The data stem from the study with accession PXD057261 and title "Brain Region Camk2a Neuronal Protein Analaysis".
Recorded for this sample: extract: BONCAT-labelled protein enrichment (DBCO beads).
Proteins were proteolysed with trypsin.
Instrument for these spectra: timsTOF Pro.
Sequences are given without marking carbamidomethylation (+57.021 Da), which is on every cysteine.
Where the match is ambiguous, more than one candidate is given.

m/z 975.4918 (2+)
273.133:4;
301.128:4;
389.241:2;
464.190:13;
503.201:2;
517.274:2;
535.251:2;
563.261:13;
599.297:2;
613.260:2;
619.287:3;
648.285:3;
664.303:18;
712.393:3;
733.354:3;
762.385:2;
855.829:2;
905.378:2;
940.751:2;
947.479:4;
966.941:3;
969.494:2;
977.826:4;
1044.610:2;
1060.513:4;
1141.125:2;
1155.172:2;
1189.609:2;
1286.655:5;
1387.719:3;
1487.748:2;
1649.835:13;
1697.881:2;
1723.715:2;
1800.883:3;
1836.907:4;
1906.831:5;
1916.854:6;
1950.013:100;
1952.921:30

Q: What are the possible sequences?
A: NWYVTPEITITDNDLR
Certainty: 99%
Alternative assignments: none

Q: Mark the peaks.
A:
- b5, 664.303
- y14, 1649.835
- b4, 563.261
- b3, 464.190
- y11, 1286.655
- a2, 273.133
- y8, 947.479
- b2, 301.128
- y6, 733.354
- y12, 1387.719
- y4, 517.274
- y10, 1189.609

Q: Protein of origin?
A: Apical junction component 1 homolog (Ajm1, A2AJA9), residues 526 to 541.